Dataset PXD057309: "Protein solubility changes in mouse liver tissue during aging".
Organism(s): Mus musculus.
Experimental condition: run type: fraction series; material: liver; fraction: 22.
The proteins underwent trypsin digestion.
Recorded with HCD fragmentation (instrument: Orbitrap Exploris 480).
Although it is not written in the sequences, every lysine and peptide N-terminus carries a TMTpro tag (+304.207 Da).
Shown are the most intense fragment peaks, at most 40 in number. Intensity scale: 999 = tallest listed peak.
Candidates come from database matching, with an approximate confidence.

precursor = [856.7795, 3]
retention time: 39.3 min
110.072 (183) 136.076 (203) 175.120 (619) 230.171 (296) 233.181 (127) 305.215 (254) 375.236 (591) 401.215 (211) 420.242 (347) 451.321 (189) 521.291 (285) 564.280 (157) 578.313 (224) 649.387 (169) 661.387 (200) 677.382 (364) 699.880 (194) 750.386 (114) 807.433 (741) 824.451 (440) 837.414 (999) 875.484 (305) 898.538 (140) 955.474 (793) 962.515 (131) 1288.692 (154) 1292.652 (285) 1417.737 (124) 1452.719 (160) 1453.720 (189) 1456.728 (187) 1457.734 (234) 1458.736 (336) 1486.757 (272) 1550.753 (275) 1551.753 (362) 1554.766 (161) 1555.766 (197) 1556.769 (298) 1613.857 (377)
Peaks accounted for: 175.12 -> y1 +R, 401.22 -> y3 +PE, 564.28 -> y4 +Y, 1288.69 -> y7 +YEK, 1417.74 -> y8 +E, 1613.86 -> y10 +PV, 807.43 -> y10^2, 521.29 -> b2 +TD, 578.31 -> b3 +G, 677.38 -> b4 +V, 955.47 -> b6 +YD, 750.39 -> y9-NH3^2, 649.39 -> a4, 136.08 -> imm Y, 305.22 -> cleaved tag
Candidate sequences:
  TDGVYDPVEYEKYPER, probability 99%
Monoisotopic mass: 2567.3041 Da
Backbone bonds with an ion: 9 of 15
Source protein: Alpha-aminoadipic semialdehyde synthase, mitochondrial (Aass, Q99K67)
Protein positions: 275-290
Taxon: Mus musculus